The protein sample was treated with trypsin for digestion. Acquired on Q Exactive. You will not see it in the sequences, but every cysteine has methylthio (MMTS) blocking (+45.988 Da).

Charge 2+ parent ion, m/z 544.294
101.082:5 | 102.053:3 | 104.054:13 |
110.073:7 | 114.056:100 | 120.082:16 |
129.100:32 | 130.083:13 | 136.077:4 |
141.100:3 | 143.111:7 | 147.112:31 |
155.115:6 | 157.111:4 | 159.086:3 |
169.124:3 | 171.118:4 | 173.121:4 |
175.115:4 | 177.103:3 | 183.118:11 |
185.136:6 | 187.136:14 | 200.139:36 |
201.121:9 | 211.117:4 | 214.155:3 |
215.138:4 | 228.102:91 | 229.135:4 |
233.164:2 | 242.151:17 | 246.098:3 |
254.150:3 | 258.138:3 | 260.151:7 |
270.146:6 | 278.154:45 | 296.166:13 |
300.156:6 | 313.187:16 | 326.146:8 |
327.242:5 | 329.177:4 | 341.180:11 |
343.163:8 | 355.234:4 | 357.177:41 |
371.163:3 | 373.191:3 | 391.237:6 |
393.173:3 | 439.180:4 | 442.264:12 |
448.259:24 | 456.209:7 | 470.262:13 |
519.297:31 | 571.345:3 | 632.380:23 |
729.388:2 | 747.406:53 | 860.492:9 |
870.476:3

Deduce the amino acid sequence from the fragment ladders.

Precursor m/z 544.294 at 2+ works out to 1086.573 Da neutral mass.

For the y series, read from the C-terminus and start from water plus a proton (19.018):
y1 147.112: +128.094 = K
y2 278.154: +131.042 = M
y3 391.237: +113.083 = L/I
y4 448.259: +57.022 = G
y5 519.297: +71.038 = A
y6 632.380: +113.083 = L/I
y7 747.406: +115.026 = D
y8 860.492: +113.086 = L/I
Taking the last y ion from MH+ leaves 227.09 = unidentified residues

b series, N-terminal end first, starting from the mass of a proton (1.007):
b1 114.056: +113.049 = A with the terminal +42.01
b3 341.180: +227.124 = possibly A + R, or L/I + N, or Q + V (order not shown)
b4 456.209: +115.029 = D

Between the cleavages of b 114.056 and y 860.492, by the precursor mass: 114.04 = N

The spectrum is assigned to [+42.0106]-ANIDIAGIMK, calculated mass 1086.574 Da. Telling L from I takes more than these masses.

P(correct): 99%
Fragment annotation: immonium M (104.054), b1 (114.056), y1 (147.112), internal IAG (242.151), y5^2 (260.151), y2 (278.154), internal DIA (300.156), a3 (313.187), b3 (341.180), internal NID (343.163), internal IAGI (355.234), internal DIAG (357.177), internal AGIM (373.191), y3 (391.237), b4-NH3 (439.180), y4 (448.259), b4 (456.209), y5 (519.297), y6 (632.380), y7 (747.406), y8 (860.492)